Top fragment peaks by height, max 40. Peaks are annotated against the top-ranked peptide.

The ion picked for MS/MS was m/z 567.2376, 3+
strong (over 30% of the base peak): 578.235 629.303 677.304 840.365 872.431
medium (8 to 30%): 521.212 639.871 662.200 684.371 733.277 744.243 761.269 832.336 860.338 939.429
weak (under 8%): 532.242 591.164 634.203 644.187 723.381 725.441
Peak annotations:
  521.212 y4
  578.235 y5 +G
  677.304 y6 +V
  840.365 y7 +Y
  939.429 y8 +V
  591.164 b5
  662.200 b6 +A
  761.269 b7 +V
  860.338 b8 +V
  644.187 b6-H2O
  744.243 b7-NH3
  634.203 a6
  733.277 a7
Top candidate: YSNSDAVVYVGC[Carbamidomethyl]GER, carrying an aluminium ion in place of three protons (+23.958 Da) at an undetermined site
Certainty: 90%

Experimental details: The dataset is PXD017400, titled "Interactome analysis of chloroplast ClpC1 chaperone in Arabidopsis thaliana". Organism of origin: Arabidopsis thaliana. Sample conditions: material: rosette leaf, StrepTactin affinity eluate. Protein digestion was performed with trypsin. Acquired on Q Exactive.